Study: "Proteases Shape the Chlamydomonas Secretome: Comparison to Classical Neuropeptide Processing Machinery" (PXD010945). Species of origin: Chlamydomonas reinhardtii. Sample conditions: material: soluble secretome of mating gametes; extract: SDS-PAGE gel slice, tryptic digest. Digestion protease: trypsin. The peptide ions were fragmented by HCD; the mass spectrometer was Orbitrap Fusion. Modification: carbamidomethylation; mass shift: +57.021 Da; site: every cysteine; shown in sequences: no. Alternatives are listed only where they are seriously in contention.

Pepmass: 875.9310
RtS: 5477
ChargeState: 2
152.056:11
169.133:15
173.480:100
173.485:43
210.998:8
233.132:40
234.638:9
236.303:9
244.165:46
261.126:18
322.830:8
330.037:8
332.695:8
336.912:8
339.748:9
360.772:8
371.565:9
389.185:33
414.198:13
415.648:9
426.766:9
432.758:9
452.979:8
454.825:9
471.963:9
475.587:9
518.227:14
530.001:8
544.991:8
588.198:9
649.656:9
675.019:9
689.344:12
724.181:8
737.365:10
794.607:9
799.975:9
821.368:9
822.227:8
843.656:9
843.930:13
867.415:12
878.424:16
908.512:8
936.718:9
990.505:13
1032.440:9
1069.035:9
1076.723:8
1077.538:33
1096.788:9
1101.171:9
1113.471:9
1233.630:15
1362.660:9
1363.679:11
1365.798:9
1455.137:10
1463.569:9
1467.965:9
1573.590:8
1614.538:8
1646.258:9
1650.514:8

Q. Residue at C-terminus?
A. Lysine (K)

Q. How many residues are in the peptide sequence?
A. 15 amino acid residues.

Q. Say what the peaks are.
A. 244.17: y2, 233.13: a2, 389.19: b3, 1077.54: y9, 261.13: b2, 1233.63: y11, 518.23: b4, 843.93: prec-CH4SO++, 990.51: y8, 414.20: int. QEGV, 689.34: y5, 867.42: prec-NH3++, 1362.66: y12

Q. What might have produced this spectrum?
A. M(ox)LQEGVSLSTWCVPK [0.99]

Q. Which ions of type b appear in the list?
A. b2, b3 and b4.